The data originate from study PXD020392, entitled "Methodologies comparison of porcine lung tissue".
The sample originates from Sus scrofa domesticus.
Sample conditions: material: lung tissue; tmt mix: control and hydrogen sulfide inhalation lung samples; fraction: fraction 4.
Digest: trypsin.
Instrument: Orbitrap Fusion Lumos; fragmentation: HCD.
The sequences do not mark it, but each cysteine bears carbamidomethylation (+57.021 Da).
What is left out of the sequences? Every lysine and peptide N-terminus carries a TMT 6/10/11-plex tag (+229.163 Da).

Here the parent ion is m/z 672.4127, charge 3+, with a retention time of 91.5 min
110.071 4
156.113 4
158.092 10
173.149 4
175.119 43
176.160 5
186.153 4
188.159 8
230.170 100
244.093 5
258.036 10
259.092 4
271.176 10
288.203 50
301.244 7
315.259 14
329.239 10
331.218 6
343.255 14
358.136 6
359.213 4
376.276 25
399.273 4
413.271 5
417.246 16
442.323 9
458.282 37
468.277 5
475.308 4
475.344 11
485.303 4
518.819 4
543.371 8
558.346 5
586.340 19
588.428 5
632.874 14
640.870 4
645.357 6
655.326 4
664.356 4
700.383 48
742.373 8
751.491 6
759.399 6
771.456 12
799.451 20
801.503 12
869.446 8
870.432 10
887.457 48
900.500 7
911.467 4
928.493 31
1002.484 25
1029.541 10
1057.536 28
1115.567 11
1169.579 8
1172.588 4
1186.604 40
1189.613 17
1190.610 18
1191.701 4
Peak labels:
mz,ion
376.276,y1
475.344,y2
588.428,y3
751.491,y4
331.218,b1
468.277,b2
413.271,b3 2+
518.819,b5 2+
632.874,b7 2+
110.071,Imm-H
230.170,tag ion
Proposed sequence: THKPNLDYIVK (probable, 90%)
PTMs: only the fixed ones; Chemical formula: C85[13C]12H158N19[15N]3O23; Matched intensity: 20%; Bonds covered: 8 of 10; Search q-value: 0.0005; Residues whose order the peaks leave open: P4-N5, L6-D7
Likely co-fragmented peptide: IDQNVEELR, charge 2, m/z 672.87; its peaks: y1 175.119, y2 288.203, y3 417.246, b2 458.282, b3 586.340, y5 645.357, b4 700.383, y6 759.399, b5 799.451, y7 887.457, b6 928.493, y8 1002.484, b7 1057.536